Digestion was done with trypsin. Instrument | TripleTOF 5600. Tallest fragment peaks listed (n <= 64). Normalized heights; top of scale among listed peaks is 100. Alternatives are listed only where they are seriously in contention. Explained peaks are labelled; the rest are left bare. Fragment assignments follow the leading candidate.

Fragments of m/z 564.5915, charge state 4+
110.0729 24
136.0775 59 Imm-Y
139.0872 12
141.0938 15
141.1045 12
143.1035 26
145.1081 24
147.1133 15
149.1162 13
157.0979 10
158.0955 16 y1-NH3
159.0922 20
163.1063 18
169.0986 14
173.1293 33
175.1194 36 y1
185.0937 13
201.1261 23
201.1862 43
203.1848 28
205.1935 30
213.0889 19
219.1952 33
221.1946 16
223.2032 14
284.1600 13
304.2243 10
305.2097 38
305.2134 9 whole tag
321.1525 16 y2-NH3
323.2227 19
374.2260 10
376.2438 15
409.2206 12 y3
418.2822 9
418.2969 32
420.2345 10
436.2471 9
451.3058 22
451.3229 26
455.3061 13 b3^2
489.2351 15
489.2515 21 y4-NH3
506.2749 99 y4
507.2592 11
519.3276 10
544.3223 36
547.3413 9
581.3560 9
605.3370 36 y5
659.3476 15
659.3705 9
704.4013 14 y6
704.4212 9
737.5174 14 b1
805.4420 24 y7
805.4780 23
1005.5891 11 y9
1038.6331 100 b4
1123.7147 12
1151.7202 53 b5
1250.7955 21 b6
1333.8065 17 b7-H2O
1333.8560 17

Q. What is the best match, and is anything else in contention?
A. (itraq8)-K(itraq8)TAELVTVTVVPAYR
Est. probability: 0.99

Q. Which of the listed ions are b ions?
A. b1, b3, b4, b5 and b6.